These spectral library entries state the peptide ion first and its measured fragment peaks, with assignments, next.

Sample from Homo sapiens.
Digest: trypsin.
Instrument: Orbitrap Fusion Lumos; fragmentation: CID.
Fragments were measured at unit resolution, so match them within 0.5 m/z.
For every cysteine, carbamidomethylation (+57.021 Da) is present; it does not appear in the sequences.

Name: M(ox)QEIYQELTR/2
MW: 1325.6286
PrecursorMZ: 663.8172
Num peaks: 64
215.25 3
243.12 4
271.19 2
277.15 10
290.21 16
323.22 2
344.22 2
372.20 7 y3-NH3
389.21 19 y3
390.30 6 y3+i
405.18 5 b3
460.36 12
461.34 3
469.44 2
501.30 8 b4-NH3 or y4-NH3
517.30 49 y8-H2O(2+)
518.31 14 b4 or y4
519.32 4
534.37 3
535.30 2
543.02 25
593.32 9
600.32 4
611.42 3
629.32 11 y5-NH3
630.40 4 y5-NH3+i
636.36 3
645.44 100
646.40 42 y5
647.42 11 y5+i
648.38 3
650.98 2
653.89 4
654.99 16 parent-H2O(2+)
656.03 2
657.17 5
658.14 2
680.37 41
681.37 15 b5
774.31 2
775.39 3
791.45 3
792.43 22 y6-NH3 or b6-NH3
793.39 11
794.48 2
808.41 23
809.45 11 y6 or b6
810.44 12
811.45 4
849.42 7
850.43 4
867.46 3
920.43 12 b7-H2O
921.50 6
937.50 15
938.49 14 b7
939.46 5 b7+i
1019.55 8
1020.50 4
1037.55 7
1038.53 4
1084.55 15
1085.54 10
1152.61 3 b9
Assignment confidence: high, 90%